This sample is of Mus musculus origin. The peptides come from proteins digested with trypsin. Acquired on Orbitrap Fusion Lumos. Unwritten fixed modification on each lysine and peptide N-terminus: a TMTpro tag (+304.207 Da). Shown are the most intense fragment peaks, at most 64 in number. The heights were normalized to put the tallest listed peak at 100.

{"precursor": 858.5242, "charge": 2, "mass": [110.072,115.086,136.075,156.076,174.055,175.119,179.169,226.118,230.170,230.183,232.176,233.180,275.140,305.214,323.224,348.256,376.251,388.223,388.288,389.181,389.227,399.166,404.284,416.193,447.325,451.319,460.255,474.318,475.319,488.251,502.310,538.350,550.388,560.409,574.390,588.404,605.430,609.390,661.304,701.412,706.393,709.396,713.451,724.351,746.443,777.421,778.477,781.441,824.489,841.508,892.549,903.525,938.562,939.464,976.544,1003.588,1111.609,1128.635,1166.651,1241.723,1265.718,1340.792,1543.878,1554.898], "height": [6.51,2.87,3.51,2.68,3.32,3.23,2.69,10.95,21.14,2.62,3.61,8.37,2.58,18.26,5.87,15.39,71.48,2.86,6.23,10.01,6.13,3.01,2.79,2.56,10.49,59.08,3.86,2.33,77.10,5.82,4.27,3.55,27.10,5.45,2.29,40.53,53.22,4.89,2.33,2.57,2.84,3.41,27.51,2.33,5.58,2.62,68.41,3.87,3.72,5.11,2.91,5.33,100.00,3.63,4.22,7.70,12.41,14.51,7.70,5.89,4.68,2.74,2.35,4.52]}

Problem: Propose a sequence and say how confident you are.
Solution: AVIW[Trp->Kynurenin]PQYVK
ID confidence: 90%
Not ruled out: -

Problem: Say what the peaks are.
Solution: 136.075 (imm. Y), 226.118 (int. PQ), 305.214 (whole tag), 348.256 (a1), 376.251 (b1), 389.181 (int. PQY), 416.193 (int. W[Trp->Kynurenin]PQ), 447.325 (a2), 451.319 (y1), 475.319 (b2), 488.251 (int. PQYV), 550.388 (y2), 560.409 (a3), 588.404 (b3), 713.451 (y3), 778.477 (b4), 824.489 (y4-NH3), 841.508 (y4), 938.562 (y5), 1003.588 (b6), 1111.609 (y6-NH3), 1128.635 (y6), 1166.651 (b7), 1241.723 (y7), 1265.718 (b8), 1340.792 (y8)

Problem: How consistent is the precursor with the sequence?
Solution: Compared with the calculated m/z (858.5206), the error amounts to +4.1 ppm.